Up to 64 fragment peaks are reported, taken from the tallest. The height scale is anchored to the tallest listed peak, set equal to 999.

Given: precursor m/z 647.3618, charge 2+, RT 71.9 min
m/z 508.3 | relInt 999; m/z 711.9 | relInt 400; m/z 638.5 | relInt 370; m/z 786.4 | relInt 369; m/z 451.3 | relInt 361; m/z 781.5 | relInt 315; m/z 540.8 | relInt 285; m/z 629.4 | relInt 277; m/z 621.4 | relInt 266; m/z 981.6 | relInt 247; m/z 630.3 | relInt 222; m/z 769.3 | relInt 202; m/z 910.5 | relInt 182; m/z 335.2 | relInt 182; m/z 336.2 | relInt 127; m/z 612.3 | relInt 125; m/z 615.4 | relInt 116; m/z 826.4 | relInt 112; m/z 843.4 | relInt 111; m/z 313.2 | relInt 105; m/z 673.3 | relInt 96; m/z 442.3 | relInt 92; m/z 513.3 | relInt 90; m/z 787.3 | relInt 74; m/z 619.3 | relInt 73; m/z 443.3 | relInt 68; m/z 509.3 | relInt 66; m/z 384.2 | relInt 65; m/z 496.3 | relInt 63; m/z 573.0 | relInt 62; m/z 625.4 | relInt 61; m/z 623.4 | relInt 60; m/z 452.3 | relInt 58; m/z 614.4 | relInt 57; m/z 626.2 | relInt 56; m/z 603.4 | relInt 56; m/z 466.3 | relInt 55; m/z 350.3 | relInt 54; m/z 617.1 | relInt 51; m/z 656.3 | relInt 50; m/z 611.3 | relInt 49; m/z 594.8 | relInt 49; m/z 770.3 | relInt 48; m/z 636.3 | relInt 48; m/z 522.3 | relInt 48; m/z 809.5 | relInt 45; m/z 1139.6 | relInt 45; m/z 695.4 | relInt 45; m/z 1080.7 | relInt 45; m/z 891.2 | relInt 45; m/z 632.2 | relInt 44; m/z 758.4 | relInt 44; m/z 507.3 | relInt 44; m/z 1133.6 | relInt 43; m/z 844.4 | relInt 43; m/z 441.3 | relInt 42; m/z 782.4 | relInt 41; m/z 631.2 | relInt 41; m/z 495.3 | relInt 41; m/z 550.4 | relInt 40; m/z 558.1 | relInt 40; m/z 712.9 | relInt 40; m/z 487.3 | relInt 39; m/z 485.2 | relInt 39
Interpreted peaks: {"313.2": "b3+", "384.2": "b4+", "451.3": "y1+", "452.3": "y1+ 13C", "485.2": "a5+", "495.3": "b5-H2O+", "496.3": "b5-NH3+", "508.3": "y2+", "509.3": "y2+ 13C", "513.3": "b5+", "540.8": "y7++", "603.4": "y3-H2O+", "621.4": "y3+", "638.5": "prec-H2O++", "656.3": "b6-NH3+", "673.3": "b6+", "758.4": "a7+", "769.3": "b7-NH3+", "770.3": "b7-NH3+ 13C", "781.5": "y4+", "782.4": "y4+ 13C", "786.4": "b7+", "787.3": "b7+ 13C", "826.4": "b8-NH3+", "843.4": "b8+", "844.4": "b8+ 13C", "910.5": "y5+", "981.6": "y6+", "1080.7": "y7+"}
Assignment: NVVAEC(+57.02)LGK(+304.21)
Match confidence: 99%
Mass error: +0.6 ppm | Matched intensity: 63% | Bond coverage: 7 of 8 | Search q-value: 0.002 | Residues the ladder does not order: N1-V2

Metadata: Material from Homo sapiens was analysed. Sample details: strain: HEK293; material: streptavidin pulldown of cell lysate; extract: biotinylated proteins (BASU proximity labelling, streptavidin enrichment); mixed conditions: ZIKV sfRNA-BoxB or control RNA motif, Zika virus or mock infection. The proteins underwent trypsin digestion. Acquisition: CID on Q Exactive HF. The fragment scans are low resolution (about ±0.5 m/z).